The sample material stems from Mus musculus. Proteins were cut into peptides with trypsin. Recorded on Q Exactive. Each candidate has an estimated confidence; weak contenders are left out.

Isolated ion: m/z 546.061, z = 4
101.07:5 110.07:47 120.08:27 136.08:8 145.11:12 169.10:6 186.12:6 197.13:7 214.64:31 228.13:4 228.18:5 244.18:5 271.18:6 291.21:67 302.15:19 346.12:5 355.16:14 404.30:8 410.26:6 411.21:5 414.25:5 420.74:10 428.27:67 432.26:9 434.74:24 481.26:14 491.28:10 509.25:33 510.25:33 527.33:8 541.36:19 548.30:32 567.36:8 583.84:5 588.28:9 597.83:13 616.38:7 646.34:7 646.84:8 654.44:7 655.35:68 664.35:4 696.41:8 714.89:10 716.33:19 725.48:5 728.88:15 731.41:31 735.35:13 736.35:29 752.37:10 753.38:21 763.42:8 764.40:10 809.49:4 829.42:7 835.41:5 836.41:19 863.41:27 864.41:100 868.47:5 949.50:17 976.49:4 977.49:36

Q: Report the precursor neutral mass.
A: 2180.215 Da, where the mass equals 4 times (m/z − 1.00728).

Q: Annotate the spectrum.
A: 291.21 (y1 +K(+144.10)) | 428.27 (y2 +H) | 214.64 (y2^2) | 541.36 (y3 +I) | 271.18 (y3^2) | 654.44 (y4 +L) | 725.48 (y5 +A) | 244.18 (b1 +(+144.10)-V) | 432.26 (b3 +TS) | 616.38 (b5 +IA) | 731.41 (b6 +D) | 868.47 (b7 +H) | 434.74 (b7^2) | 491.28 (b8^2 +L) | 548.30 (b9^2 +N) | 597.83 (b10^2 +V) | 655.35 (b11^2 +D) | 728.88 (b12^2 +F) | 764.40 (b13^2 +A) | 410.26 (y2-H2O) | 414.25 (b3-H2O) | 527.33 (b4-H2O) | 646.34 (b11-H2O^2) | 646.84 (b11-NH3^2) | 228.13 (internal-LN) | 110.07 (imm(H)) | 120.08 (imm(F)) | 145.11 (intact tag)

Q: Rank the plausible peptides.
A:
  (+144.10)-VTSIADHLNVDFALIHK(+144.10) 99%

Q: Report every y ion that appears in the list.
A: y1, y2, y3, y4 and y5.

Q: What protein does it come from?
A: ribose-phosphate diphosphokinase (Prps1l1, Q32M04), residues 178 to 194.

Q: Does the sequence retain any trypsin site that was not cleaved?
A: Missed cleavages: none.